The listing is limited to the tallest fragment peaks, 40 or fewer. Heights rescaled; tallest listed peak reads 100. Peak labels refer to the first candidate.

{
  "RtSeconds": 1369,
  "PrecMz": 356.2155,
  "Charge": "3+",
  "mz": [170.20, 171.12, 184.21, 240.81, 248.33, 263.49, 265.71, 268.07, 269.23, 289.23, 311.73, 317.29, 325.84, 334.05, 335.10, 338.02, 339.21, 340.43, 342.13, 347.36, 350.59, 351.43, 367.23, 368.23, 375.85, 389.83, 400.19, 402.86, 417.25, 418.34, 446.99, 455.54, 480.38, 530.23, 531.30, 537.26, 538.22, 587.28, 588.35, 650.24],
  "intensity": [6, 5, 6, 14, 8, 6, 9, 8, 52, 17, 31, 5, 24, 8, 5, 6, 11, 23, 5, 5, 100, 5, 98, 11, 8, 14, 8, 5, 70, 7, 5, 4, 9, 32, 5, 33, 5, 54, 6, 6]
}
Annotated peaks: y2 289.23, y3 417.25, y4 530.23, y4^2 265.71, y5 587.28, b1 367.23, b1^2 184.21, b2 480.38, b2^2 240.81, b3 537.26, b3^2 269.23, b4^2 325.84, b5^2 389.83, b6^2 446.99, y3-NH3 400.19, a1 339.21, b1 M+1 368.23, y3 M+1 418.34, y4 M+1 531.30, b3 M+1 538.22, y5 M+1 588.35
Match: [+229.1629]-HLGLQNR (prob. 99%)
PTMs: a TMT 6/10/11-plex tag on the N-terminus
Theoretical neutral mass: 1065.6246 Da
Precursor mass error: +0.1 ppm
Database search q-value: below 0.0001
Organism: Mus musculus
Precursor neutral mass: 1065.625 Da
Residues the ladder does not order: none

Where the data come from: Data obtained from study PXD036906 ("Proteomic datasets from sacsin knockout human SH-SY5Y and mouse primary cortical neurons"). Source organism: Mus musculus. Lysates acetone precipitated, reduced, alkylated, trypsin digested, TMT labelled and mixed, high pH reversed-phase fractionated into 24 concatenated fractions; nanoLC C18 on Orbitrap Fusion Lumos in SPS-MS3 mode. Protease: trypsin. The method of fragmentation was CID. Fragment m/z values are accurate only to about 0.5.